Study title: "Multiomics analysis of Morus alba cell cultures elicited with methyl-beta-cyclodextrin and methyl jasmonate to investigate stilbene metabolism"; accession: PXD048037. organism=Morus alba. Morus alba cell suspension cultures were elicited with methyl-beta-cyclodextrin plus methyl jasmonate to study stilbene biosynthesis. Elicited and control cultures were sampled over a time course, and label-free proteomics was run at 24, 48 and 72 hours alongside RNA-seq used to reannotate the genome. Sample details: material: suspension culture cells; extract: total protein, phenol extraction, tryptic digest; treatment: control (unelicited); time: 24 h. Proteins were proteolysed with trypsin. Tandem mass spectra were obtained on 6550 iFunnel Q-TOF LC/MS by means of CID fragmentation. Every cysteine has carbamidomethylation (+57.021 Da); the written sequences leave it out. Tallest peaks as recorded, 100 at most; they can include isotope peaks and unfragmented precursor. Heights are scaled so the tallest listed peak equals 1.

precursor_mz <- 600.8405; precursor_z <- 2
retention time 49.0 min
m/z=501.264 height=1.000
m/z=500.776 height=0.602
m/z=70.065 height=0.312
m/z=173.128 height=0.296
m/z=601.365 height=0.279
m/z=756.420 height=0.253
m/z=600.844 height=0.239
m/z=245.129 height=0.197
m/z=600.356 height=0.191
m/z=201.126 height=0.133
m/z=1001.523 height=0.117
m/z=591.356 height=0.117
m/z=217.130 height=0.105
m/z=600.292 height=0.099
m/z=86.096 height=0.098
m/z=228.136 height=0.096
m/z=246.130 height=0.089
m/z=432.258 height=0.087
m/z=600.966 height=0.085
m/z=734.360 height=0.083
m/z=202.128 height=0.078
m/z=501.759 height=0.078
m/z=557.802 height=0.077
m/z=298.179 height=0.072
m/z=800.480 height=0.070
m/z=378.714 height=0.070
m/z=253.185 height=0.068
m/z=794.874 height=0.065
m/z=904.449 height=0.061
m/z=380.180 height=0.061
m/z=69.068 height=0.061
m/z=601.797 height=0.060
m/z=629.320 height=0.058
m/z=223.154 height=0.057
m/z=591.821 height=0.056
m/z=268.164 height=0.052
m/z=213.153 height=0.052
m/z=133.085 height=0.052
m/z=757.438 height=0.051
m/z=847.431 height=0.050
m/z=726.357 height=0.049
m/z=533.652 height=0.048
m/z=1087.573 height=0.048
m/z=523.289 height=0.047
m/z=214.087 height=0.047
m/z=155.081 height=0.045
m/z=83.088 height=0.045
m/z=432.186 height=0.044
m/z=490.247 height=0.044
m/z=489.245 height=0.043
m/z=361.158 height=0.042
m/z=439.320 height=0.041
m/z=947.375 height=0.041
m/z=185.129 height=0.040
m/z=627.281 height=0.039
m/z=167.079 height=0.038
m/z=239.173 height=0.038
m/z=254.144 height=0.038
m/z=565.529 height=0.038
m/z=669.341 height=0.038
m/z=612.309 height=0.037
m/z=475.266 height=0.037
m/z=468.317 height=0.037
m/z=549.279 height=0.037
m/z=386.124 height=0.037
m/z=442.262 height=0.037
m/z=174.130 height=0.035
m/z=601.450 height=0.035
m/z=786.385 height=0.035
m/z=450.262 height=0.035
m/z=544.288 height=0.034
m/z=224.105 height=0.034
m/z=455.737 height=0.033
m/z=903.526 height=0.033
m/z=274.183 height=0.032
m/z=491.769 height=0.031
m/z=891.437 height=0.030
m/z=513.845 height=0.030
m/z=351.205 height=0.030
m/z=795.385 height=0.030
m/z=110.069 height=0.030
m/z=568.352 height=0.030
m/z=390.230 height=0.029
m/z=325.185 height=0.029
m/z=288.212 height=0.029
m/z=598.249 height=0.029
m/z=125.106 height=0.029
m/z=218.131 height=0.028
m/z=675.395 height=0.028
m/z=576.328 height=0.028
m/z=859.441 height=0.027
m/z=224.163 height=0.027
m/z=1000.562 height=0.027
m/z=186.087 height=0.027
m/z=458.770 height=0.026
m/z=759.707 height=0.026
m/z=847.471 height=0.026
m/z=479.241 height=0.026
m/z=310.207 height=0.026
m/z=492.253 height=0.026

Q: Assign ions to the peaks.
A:
756.42	y8
378.71	y8(2+)
1000.56	y10 +PF
500.78	y10(2+)
1087.57	y11 +S
544.29	y11(2+)
201.13	b2 +LS
298.18	b3 +P
629.32	b6 +FPS
491.77	y10-H2O(2+)
492.25	y10-NH3(2+)
173.13	a2
591.82	p-H2O(2+)
325.19	int(PGVA)
70.07	Imm-P
86.10	Imm-L/I
174.13	a2 iso1

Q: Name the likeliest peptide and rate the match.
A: LSPFPSPGVATK
Probability: 0.90
Competing matches: -

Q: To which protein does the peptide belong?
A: GBF-interacting protein 1 N-terminal domain-containing protein (L484_004857, W9QMQ8, Morus notabilis), residues 605 to 616.

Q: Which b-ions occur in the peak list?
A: b2, b3 and b6.

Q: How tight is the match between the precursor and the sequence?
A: m/z calculated: 600.8348. Resulting error: +9.5 ppm.

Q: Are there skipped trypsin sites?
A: No, none.